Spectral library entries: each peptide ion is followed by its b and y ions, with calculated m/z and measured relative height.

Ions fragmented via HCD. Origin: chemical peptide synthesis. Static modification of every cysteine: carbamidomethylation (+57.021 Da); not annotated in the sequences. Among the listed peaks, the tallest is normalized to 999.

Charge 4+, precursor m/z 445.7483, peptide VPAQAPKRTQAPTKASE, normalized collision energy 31
148.060 <60> (y1)
197.128 <10> (b2)
235.092 <100> (y2)
306.130 <10> (y3)
316.666 <30> (y6^2)
434.225 <20> (y4)
462.256 <10> (y13^3)
504.942 <40> (y14^3)
528.622 <240> (y15^3)
535.272 <10> (y5)
560.972 <999> (y16^3)
632.325 <60> (y6)
657.362 <190> (y12^2)
692.881 <130> (y13^2)
756.910 <80> (y14^2)
792.429 <70> (y15^2)

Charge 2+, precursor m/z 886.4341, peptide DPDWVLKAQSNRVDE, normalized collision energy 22
328.114 <20> (b3)
514.193 <30> (b4)
613.262 <60> (b5)
705.860 <20> (b12^2)
719.332 <20> (y6)
722.881 <130> (y12^2)
726.346 <40> (b6)
755.394 <70> (b13^2)
780.394 <70> (y13^2)
812.908 <140> (b14^2)
828.921 <999> (y14^2)
847.390 <30> (y7)
854.441 <20> (b7)
918.428 <70> (y8)
925.478 <20> (b8)
1046.522 <40> (y9)
1159.607 <40> (y10)
1258.675 <20> (y11)

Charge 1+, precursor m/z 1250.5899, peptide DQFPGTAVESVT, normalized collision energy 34
219.134 <25> (y2)
244.093 <999> (b2)
391.161 <337> (b3)
435.209 <12> (y4)
488.214 <50> (b4)
646.283 <125> (b6)
717.320 <350> (b7)
816.389 <187> (b8)
860.436 <662> (y9)
945.431 <62> (b9)
1007.504 <75> (y10)
1032.463 <37> (b10)

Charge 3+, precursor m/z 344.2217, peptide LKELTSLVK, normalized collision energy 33
147.113 <999> (y1)
180.136 <30> (y3^2)
242.186 <130> (b2)
246.181 <689> (y2)
359.265 <190> (y3)
371.229 <320> (b3)
446.297 <450> (y4)
484.313 <60> (b4)
547.345 <90> (y5)
660.429 <30> (y6)
672.393 <20> (b6)
789.472 <20> (y7)

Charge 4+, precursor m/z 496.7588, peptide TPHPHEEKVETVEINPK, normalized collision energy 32
147.113 <140> (y1)
199.108 <220> (b2)
244.166 <739> (y2)
285.643 <40> (b5^2)
300.671 <10> (y5^2)
336.167 <110> (b3)
350.164 <20> (b6^2)
350.205 <30> (y6^2)
358.208 <270> (y3)
395.528 <30> (b10^3)
429.211 <70> (b11^3)
433.219 <10> (b4)
462.233 <20> (b12^3)
465.251 <10> (y8^2)
471.293 <370> (y4)
478.733 <40> (b8^2)
505.248 <30> (b13^3)
517.939 <40> (y13^3)
528.267 <50> (b9^2)
550.290 <190> (y14^3)
570.278 <50> (b5)
592.788 <90> (b10^2)
595.976 <130> (y15^3)
600.335 <999> (y5)
628.327 <120> (y16^3)
643.312 <110> (b11^2)
692.846 <30> (b12^2)
699.404 <240> (y6)
757.368 <30> (b13^2)
776.404 <130> (y13^2)
800.451 <170> (y7)
813.910 <10> (b14^2)
824.931 <260> (y14^2)
828.363 <30> (b7)
929.494 <90> (y8)
1028.562 <50> (y9)
1285.700 <10> (y11)
1414.742 <10> (y12)

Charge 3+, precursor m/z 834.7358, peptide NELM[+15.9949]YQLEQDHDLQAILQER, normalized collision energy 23
175.119 <30> (y1)
244.093 <500> (b2)
357.177 <270> (b3)
432.220 <60> (y3)
504.212 <330> (b4)
545.304 <160> (y4)
658.388 <70> (y5)
667.276 <80> (b5)
729.425 <140> (y6)
733.373 <130> (y12^2)
797.895 <340> (y13^2)
854.437 <400> (y14^2)
887.391 <140> (b14^2)
918.466 <310> (y15^2)
922.910 <60> (b15^2)
999.998 <999> (y16^2)
1073.515 <609> (y17^2)
1130.057 <629> (y18^2)

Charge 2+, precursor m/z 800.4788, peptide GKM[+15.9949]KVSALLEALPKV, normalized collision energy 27
186.124 <100> (b2)
246.181 <70> (y2)
333.159 <60> (b3)
343.234 <999> (y3)
385.245 <30> (y7^2)
456.318 <90> (y4)
461.254 <100> (b4)
527.355 <110> (y5)
537.305 <30> (b10^2)
560.323 <200> (b5)
572.823 <100> (b11^2)
629.365 <70> (b12^2)
634.403 <20> (y12^2)
647.354 <50> (b6)
656.398 <60> (y6)
677.892 <20> (b13^2)
707.921 <270> (y13^2)
718.392 <50> (b7)
741.939 <80> (b14^2)
769.482 <80> (y7)
771.968 <20> (y14^2)
831.476 <70> (b8)
882.566 <50> (y8)
944.560 <70> (b9)
953.603 <70> (y9)
1040.635 <290> (y10)
1073.602 <70> (b10)
1139.703 <160> (y11)
1144.639 <110> (b11)
1257.724 <480> (b12)
1267.798 <90> (y12)
1414.834 <20> (y13)

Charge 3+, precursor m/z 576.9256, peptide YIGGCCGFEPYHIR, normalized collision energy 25
175.119 <20> (y1)
277.155 <90> (b2)
288.203 <20> (y2)
343.193 <40> (y5^2)
425.262 <20> (y3)
589.774 <40> (y9^2)
669.790 <40> (y10^2)
685.378 <150> (y5)
698.300 <50> (y11^2)
726.811 <999> (y12^2)
768.280 <10> (b7)
783.353 <100> (y13^2)
814.421 <50> (y6)
961.489 <20> (y7)
1018.510 <40> (y8)
1178.541 <20> (y9)

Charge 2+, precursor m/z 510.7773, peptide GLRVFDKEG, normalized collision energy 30
171.113 <40> (b2)
205.082 <80> (y2)
327.214 <110> (b3)
333.177 <120> (y3)
344.692 <10> (b6^2)
408.740 <90> (b7^2)
426.282 <80> (b4)
448.204 <40> (y4)
473.261 <999> (b8^2)
482.267 <50> (y8^2)
573.351 <230> (b5)
595.272 <20> (y5)
688.378 <719> (b6)
694.341 <20> (y6)
816.473 <400> (b7)
850.442 <10> (y7)

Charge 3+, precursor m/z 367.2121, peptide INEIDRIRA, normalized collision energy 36
228.134 <31> (b2)
246.156 <215> (y2)
258.174 <860> (y4^2)
315.688 <277> (y5^2)
357.177 <46> (b3)
359.240 <261> (y3)
372.230 <353> (y6^2)
427.740 <108> (b7^2)
436.751 <277> (y7^2)
493.773 <999> (y8^2)
515.341 <31> (y4)
630.368 <46> (y5)
741.389 <77> (b6)

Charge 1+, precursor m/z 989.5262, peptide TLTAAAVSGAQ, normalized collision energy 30
147.076 <327> (y1)
215.139 <172> (b2)
218.114 <207> (y2)
275.135 <155> (y3)
316.187 <172> (b3)
362.167 <396> (y4)
387.224 <172> (b4)
458.261 <448> (b5)
461.235 <310> (y5)
529.298 <999> (b6)
532.273 <121> (y6)
628.366 <327> (b7)
715.398 <103> (b8)
772.420 <121> (b9)

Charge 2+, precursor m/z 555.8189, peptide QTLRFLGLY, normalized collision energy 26
182.081 <999> (y1)
230.114 <60> (b2)
295.165 <220> (y2)
352.187 <90> (y3)
380.229 <10> (b6^2)
408.740 <150> (b7^2)
465.282 <170> (b8^2)
499.299 <30> (b4)
612.339 <10> (y5)
646.367 <30> (b5)
759.451 <170> (b6)
768.440 <50> (y6)
816.473 <340> (b7)
881.524 <130> (y7)
929.557 <370> (b8)
982.572 <40> (y8)